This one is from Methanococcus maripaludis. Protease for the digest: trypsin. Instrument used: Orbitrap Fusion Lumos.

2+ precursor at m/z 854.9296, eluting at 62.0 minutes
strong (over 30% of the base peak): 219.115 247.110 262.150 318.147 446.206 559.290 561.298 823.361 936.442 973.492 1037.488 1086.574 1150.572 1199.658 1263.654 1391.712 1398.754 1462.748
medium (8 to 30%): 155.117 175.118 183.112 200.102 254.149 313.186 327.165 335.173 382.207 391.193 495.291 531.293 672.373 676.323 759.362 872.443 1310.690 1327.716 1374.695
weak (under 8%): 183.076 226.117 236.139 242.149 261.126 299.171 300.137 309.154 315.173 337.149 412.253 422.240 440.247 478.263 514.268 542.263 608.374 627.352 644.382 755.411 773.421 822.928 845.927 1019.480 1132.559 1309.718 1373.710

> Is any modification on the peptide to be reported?
Yes, it carries oxidation on M1 and oxidation on M9.

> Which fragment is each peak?
y1+ +R: 175.118
y2+ +S: 262.150
y3+ +E: 391.193
y5+ +GL: 561.298
y6+ +D: 676.323
y7+ +M(ox): 823.361
y8+ +L: 936.442
y9+ +T: 1037.488
y10+ +L: 1150.572
y11+ +L: 1263.654
y12+ +Q: 1391.712
y13+ +A: 1462.748
b2+ +M(ox)V: 247.110
b3+ +A: 318.147
b4+ +Q: 446.206
b5+ +L: 559.290
b6+ +L: 672.373
b7+ +T: 773.421
y7-CH4SO+: 759.362
y8-CH4SO+: 872.443
y9-CH4SO+: 973.492
y9-H2O+: 1019.480
y10-CH4SO+: 1086.574
y10-H2O+: 1132.559
y11-CH4SO+: 1199.658
y12-CH4SO+: 1327.716
y12-H2O+: 1373.710
y12-NH3+: 1374.695
y13-CH4SO+: 1398.754
b2-CH4SO+: 183.112
b3-CH4SO+: 254.149
b3-H2O+: 300.137
b4-CH4SO+: 382.207
b5-CH4SO+: 495.291
b5-NH3+: 542.263
b6-CH4SO+: 608.374
b7-H2O+: 755.411
a2+: 219.115
a5+: 531.293
a6+: 644.382
parent-CH4SO++: 822.928
parent-H2O++: 845.927
int AQ: 200.102
int QL: 242.149
int LM(ox): 261.126
int VAQ: 299.171
int AQL: 313.186
int VAQL: 412.253

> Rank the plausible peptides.
1) M(ox)VAQLLTLM(ox)DGLESR	99%

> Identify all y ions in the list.
y1, y2, y3, y5, y6, y7, y8, y9, y10, y11, y12 and y13.

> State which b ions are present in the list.
b2, b3, b4, b5, b6 and b7.

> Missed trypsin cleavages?
No.

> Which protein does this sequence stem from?
Transitional endoplasmic reticulum ATPase (HNP85_001613, A0A8T4H7K9), residues 297 to 311 (shared; other genes: 9).